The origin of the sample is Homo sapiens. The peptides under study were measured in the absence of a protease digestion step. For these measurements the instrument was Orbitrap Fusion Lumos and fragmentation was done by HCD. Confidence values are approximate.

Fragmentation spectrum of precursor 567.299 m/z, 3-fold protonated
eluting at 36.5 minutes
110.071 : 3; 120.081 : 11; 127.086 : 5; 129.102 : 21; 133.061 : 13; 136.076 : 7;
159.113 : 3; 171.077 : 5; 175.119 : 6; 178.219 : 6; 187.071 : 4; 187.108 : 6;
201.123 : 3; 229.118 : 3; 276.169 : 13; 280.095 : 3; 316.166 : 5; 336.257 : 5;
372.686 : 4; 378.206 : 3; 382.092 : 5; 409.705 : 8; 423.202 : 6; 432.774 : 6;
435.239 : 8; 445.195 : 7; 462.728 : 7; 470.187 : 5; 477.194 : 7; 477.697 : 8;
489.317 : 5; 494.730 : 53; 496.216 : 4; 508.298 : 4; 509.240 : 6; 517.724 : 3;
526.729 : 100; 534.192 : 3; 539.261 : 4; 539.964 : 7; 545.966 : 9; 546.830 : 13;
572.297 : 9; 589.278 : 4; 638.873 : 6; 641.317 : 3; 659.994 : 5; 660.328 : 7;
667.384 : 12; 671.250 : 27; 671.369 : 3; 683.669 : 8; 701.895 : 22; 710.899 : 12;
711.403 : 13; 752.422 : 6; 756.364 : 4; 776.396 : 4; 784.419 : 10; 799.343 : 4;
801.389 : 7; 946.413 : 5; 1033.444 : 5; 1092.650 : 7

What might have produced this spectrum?
1) [Gln->pyro-Glu]-QQKRKIVLDPSGSM[Oxidation]N 99%

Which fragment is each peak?
133.061	y1
280.095	y2
432.774	b7++
489.317	b8++
545.966	precursor-CH4SO+++
546.830	b9++
638.873	b11++
667.384	b12++
701.895	b13-H2O++
710.899	b13++
711.403	b13++ isotope
784.419	b14++
1092.650	b9

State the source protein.
Complement factor B (CFB, P00751), residues 256 to 270.

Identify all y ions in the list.
y1 and y2.